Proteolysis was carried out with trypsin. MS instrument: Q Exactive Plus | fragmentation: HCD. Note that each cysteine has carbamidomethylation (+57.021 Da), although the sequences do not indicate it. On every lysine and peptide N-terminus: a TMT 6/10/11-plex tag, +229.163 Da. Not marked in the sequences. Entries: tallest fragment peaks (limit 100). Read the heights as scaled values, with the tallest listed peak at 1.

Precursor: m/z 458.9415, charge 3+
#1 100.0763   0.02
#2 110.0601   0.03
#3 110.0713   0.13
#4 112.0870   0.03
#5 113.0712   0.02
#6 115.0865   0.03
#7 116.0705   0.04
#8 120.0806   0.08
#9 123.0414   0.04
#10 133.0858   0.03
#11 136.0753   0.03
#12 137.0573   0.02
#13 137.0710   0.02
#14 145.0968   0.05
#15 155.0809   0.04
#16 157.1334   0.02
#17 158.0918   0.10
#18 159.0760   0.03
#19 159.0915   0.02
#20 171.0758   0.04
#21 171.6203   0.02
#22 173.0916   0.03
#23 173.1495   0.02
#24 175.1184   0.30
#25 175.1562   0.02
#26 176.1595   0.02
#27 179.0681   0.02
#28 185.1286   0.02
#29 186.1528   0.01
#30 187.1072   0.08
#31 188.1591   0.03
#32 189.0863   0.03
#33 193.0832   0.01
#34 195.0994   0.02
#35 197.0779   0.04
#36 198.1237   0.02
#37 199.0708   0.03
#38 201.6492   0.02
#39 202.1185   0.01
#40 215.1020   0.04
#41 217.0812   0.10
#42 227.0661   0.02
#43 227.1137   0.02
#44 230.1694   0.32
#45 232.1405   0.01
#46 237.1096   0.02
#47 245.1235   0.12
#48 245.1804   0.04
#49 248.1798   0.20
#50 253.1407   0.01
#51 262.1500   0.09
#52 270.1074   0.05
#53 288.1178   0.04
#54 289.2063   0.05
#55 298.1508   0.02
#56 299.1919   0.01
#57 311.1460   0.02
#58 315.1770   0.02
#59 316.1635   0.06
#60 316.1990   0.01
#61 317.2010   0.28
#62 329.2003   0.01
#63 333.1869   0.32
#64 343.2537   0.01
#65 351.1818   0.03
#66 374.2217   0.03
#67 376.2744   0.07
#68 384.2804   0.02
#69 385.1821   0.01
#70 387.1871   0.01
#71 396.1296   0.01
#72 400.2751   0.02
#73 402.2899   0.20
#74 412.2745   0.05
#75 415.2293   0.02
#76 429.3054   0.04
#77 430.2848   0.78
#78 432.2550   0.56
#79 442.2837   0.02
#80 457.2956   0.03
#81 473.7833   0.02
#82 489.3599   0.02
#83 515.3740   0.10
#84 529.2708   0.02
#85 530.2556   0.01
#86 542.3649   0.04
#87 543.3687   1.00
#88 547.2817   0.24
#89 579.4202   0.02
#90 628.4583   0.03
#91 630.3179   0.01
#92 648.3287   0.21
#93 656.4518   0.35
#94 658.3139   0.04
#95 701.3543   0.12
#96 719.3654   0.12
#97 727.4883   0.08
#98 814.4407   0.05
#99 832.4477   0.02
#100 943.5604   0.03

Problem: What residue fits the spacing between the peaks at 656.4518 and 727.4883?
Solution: The gap is 71.0365, which matches alanine (A), residue mass 71.0371.

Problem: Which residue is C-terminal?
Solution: R, arginine.

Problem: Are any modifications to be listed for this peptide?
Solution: None.

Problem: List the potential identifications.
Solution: SILLATDVASR
How sure: firm

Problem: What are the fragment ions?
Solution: {"112.09": "imm R-17", "145.10": "internal-AT-28", "155.08": "internal-AT-18", "157.13": "internal-LA-28", "158.09": "y(1)-17", "159.08": "internal-AS", "173.09": "internal-AT", "175.12": "y(1)", "185.13": "internal-LA", "187.11": "internal-DV-28", "189.09": "internal-TD-28", "199.07": "internal-TD-18", "215.10": "internal-DV", "217.08": "internal-TD", "230.17": "tag ion", "245.12": "y(2)-17", "262.15": "y(2)", "270.11": "internal-ATD-18", "288.12": "internal-ATD", "289.21": "a(1)", "315.18": "y(3)-18", "316.16": "y(3)-17", "317.20": "b(1)", "333.19": "y(3)", "351.18": "y(7)-18^2", "387.19": "internal-ATDV", "402.29": "a(2)", "412.27": "b(2)-18", "415.23": "y(4)-17", "430.28": "b(2)", "432.26": "y(4)", "515.37": "a(3)", "529.27": "y(5)-18", "530.26": "y(5)-17", "543.37": "b(3)", "547.28": "y(5)", "628.46": "a(4)", "630.32": "y(6)-18", "648.33": "y(6)", "656.45": "b(4)", "701.35": "y(7)-18", "719.37": "y(7)", "727.49": "b(5)", "814.44": "y(8)-18", "832.45": "y(8)", "943.56": "b(7)"}

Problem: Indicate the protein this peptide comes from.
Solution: Probable ATP-dependent RNA helicase DDX47 (Ddx47, Q9CWX9), residues 315 to 325.

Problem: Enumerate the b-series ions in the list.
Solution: b1, b2, b3, b4, b5 and b7.

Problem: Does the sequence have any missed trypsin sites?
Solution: None present.